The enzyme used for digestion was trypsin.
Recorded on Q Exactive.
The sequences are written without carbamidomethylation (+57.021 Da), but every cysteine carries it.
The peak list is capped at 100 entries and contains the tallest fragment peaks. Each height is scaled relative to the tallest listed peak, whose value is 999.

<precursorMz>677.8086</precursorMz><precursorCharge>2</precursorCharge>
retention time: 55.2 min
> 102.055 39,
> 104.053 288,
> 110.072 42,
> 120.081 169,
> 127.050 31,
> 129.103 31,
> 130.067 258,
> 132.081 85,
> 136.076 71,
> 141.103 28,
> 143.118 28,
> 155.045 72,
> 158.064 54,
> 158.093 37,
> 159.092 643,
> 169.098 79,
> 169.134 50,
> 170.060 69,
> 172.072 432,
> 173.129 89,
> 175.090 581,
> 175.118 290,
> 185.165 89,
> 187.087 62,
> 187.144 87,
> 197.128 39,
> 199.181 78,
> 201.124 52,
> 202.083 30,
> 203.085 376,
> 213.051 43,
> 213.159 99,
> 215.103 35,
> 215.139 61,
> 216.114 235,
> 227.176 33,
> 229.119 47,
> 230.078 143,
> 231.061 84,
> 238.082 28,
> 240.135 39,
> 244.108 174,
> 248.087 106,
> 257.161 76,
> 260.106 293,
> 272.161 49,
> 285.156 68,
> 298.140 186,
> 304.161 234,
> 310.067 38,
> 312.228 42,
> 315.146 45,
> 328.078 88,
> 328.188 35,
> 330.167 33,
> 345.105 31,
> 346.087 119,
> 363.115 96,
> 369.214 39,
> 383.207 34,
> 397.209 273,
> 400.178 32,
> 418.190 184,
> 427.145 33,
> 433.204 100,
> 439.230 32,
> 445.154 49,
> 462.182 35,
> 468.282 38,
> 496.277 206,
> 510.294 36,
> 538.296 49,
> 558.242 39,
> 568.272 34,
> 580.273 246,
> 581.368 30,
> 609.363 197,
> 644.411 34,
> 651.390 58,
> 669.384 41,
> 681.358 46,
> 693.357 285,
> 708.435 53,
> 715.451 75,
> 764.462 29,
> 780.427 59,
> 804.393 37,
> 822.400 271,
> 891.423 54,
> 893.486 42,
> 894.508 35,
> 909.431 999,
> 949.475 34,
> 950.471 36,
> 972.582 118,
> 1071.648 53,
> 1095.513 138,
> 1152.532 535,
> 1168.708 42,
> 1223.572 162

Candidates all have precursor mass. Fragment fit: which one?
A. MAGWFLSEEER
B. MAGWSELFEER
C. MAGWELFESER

Candidate B: MAGWSELFEER. The number of matched b and y ions is 9 for A, 12 for B and 8 for C.

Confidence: confident
What each peak is: 175.12 y_1; 304.16 y_2; 433.20 y_3; 580.27 y_4; 693.36 y_5; 822.40 y_6; 909.43 y_7; 1095.51 y_8; 1152.53 y_9; 1223.57 y_10; 203.09 b_2; 260.11 b_3; 158.09 y_1-NH3; 804.39 y_6-H2O; 891.42 y_7-H2O; 175.09 a_2; 216.11 GW-CO internal; 244.11 GW internal; 315.15 AGW internal; 330.17 SEL internal; 102.06 imm(E); 104.05 imm(M); 120.08 imm(F); 159.09 imm(W)
Likely interfering peptide: GNIPAEVVLVDND (2+, m/z 677.85): 172.07 b_2; 248.09 y_2; 285.16 b_3; 363.12 y_3; 462.18 y_4; 681.36 b_7; 780.43 b_8